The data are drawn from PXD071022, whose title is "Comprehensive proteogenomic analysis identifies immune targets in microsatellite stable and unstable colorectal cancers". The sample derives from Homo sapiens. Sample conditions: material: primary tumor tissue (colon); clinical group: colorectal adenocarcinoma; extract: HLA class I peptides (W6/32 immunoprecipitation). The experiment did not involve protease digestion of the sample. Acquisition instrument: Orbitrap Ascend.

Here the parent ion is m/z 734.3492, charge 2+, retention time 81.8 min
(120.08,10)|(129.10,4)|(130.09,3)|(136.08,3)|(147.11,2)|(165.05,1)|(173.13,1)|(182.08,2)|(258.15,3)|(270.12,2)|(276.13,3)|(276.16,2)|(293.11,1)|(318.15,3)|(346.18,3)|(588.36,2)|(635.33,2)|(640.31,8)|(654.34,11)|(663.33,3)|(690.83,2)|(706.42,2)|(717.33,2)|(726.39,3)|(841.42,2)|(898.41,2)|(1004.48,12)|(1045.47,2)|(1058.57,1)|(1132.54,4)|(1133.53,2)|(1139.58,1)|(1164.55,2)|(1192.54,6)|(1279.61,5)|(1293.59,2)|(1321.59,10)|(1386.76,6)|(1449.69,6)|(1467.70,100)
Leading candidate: STFQYDRFFEK (99%)
Calculated monoisotopic mass: 1466.6830 Da; Precursor mass error: +0.6 ppm; Share of listed intensity explained: 78%; Bonds covered: 10 of 10; Species: Homo sapiens
Fragment annotation: precursor 1467.70, y7 1004.48, immonium F 120.08, b10 1321.59, y9++ 640.31, b9 1192.54, y9 1279.61, y1-H2O 129.10, y8 1132.54, y2-H2O 258.15, b3-H2O 318.15, immonium Y 136.08, y1-NH3 130.09, y5 726.39, y1 147.11, y10++ 690.83, y6 841.42, a9 1164.55, b8 1045.47, a10 1293.59, b7 898.41, y2 276.16